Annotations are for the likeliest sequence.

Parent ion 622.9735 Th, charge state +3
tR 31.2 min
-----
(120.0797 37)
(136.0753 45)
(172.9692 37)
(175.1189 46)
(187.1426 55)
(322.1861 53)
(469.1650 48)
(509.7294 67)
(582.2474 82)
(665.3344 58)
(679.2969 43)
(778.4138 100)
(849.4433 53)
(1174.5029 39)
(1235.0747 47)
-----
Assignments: 136.0753 -> imm. Y; 175.1189 -> y1+; 469.1650 -> b4+; 509.7294 -> b9++; 582.2474 -> b5+; 665.3344 -> y5+; 679.2969 -> b6+; 778.4138 -> y6+; 849.4433 -> y7+
ID: SDHELPPNQALNVYNR
Probability: 90%
Mass error: -1.8 ppm; Organism: Caenorhabditis elegans; Precursor neutral mass: 1865.899 Da; Order taken from the database: S1-E4, P7-Q9, N12-N15

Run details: Sample: Caenorhabditis elegans. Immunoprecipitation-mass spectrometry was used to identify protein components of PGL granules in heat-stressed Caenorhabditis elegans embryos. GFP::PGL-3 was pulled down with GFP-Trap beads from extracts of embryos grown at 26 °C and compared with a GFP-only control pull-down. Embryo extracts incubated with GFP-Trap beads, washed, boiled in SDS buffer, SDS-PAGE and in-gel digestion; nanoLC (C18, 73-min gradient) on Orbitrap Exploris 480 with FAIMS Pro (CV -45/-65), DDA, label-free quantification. Sample details: material: embryos; treatment: heat stress (26 °C); extract: GFP-Trap immunoprecipitation. Enzyme: trypsin. Instrument and fragmentation method: Orbitrap Exploris 480, HCD.